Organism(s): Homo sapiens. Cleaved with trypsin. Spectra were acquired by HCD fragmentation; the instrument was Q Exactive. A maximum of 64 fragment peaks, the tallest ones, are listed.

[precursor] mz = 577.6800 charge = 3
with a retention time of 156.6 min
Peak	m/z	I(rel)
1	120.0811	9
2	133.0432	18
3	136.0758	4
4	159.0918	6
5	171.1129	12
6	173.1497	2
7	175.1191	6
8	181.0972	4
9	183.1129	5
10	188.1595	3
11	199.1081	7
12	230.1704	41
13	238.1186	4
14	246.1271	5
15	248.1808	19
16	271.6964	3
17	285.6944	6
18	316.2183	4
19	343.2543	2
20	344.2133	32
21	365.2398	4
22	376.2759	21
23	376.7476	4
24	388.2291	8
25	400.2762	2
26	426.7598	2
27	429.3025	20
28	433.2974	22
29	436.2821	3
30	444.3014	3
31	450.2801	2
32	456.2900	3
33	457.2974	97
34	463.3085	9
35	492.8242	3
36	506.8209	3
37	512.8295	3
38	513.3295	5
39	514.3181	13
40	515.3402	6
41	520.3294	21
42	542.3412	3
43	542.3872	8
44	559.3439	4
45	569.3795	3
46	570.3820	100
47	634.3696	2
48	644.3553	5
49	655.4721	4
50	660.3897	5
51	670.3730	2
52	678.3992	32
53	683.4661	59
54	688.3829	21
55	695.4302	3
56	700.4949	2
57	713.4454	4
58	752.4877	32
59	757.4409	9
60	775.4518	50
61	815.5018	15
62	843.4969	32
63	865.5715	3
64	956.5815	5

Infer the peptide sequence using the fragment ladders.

The precursor ion (m/z 577.6800, charge 3+) has a neutral mass of 1730.018 Da.

From the C-terminus, the y series, with water plus one proton (19.018) as its origin:
y1 376.2759: +357.2581 = K(+229.16)
y2 433.2974: +57.0215 = G
y3 520.3294: +87.0320 = S
y5 678.3992: +158.0698 = a gap (could be A + S, or G + T, in either order)
y6 775.4518: +97.0526 = P
Last y -> MH+ (whole peptide): 955.57 = a gap, not read here

Reading the b ions from the N-terminus, with a proton (1.007) as the start:
b1 344.2133: +343.2060 = N with the terminal +229.16
b2 457.2974: +113.0841 = L/I
b3 570.3820: +113.0846 = L/I
b4 683.4661: +113.0841 = L/I
b5 843.4969: +160.0308 = C(+57.02)
b6 956.5815: +113.0846 = L/I

Together the steps give (+229.16)-NLLLC(+57.02)LP(158.0698 Da)SGK(+229.16), with each open stretch written as its mass. L stands for leucine or isoleucine, which have the same mass.

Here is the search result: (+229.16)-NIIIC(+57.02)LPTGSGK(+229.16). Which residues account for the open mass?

158.0698 Da is TG, whose residues add up to 158.069.
Total: 1730.017 Da calculated, 1730.018 Da from the precursor.

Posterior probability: 99%
Peak annotations:
immonium C(cam) 133.0432
int. PT-CO 171.1129
int. PT-H2O 181.0972
int. PT 199.1081
whole tag 230.1704
a1 316.2183
b1 344.2133
y1 376.2759
y6^2 388.2291
a2 429.3025
y2 433.2974
b2 457.2974
y3 520.3294
a3 542.3872
y4-H2O 559.3439
b3 570.3820
a4 655.4721
y5-H2O 660.3897
y5 678.3992
b4 683.4661
y6-H2O 757.4409
y6 775.4518
a5 815.5018
b5 843.4969
b6 956.5815